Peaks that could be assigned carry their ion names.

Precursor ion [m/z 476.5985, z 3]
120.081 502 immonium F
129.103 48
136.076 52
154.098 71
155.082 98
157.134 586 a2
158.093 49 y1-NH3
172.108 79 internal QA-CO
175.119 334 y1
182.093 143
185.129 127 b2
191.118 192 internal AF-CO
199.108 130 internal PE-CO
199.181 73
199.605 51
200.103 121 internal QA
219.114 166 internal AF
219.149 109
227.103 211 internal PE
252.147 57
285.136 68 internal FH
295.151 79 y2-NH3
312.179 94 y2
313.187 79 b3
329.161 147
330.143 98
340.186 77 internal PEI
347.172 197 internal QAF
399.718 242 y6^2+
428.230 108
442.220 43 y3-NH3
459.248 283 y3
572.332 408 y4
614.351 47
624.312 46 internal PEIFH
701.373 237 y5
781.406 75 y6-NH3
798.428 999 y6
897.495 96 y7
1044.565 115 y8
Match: AIQAFVPEIFHR
ID confidence: confident, 99%
Modified residues: none | Calculated mass: 1426.7721 Da | Mass error: +1.1 ppm | Bond coverage: 10 of 11 | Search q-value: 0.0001 | Protein: DNA topoisomerase 3-alpha (TOP3A, Q13472) | Protein positions: 258-269 | Order not shown by the fragments: A1-I2

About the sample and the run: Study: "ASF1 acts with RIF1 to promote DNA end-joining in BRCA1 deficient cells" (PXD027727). The sample originates from Homo sapiens. Sample conditions: strain: HEK293T; material: cells; genotype: SFB tag knock-in at endogenous RIF1 N-terminus; treatment: bait: SFB-RIF1; extract: soluble fraction, tandem affinity purification. Proteins were digested with trypsin. Recorded with HCD fragmentation (instrument: Q Exactive HF).